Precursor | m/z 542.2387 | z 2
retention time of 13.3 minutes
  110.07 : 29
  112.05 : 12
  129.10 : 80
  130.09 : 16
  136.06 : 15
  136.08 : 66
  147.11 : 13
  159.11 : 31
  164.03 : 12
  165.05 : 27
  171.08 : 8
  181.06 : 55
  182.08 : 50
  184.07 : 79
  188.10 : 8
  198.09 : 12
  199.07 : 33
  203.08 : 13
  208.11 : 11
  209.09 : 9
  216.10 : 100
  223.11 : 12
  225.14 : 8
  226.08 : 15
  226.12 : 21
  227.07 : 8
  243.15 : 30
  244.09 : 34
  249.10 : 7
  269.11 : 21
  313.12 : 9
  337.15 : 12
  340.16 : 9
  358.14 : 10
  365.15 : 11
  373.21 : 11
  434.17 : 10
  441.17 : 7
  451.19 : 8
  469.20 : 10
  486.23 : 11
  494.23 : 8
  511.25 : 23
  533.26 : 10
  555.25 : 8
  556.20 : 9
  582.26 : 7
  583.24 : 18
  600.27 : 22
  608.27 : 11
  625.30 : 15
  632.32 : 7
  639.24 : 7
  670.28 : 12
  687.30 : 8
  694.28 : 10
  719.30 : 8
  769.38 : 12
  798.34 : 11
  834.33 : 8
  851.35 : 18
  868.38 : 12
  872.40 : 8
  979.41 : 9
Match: SQNENKNSY
Estimated confidence: 0.99
Mods: none
Precursor error: -0.0 ppm
Intensity explained: 38%
Cleavages seen: 5 of 8
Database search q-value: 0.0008
Organism: Homo sapiens
Order taken from the database: S1-Q2, N3-E4, K6-N7
Identified fragments: 216.10 = b2+, 136.08 = immonium Y, 182.08 = y1+, 199.07 = b2-NH3+, 511.25 = y4+, 269.11 = y2+, 851.35 = y7-NH3+, 625.30 = y5+, 868.38 = y7+, 198.09 = b2-H2O+, 608.27 = y5-NH3+, 365.15 = y3-H2O+, 798.34 = b7-NH3+, 486.23 = internal-NENK, 358.14 = internal-NEN, 556.20 = b5-NH3+, 313.12 = b3-NH3+, 979.41 = y8-NH3+, 494.23 = y4-NH3+, 188.10 = a2+, 441.17 = b4-H2O+

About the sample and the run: The origin of the sample is Homo sapiens. Recorded for this sample: material: lung tumor tissue; clinical group: non-small cell lung carcinoma; extract: MHC class I immunoprecipitation (W6/32), eluted peptides. No digest: the peptides were measured without adding a protease. Instrument = orbitrap.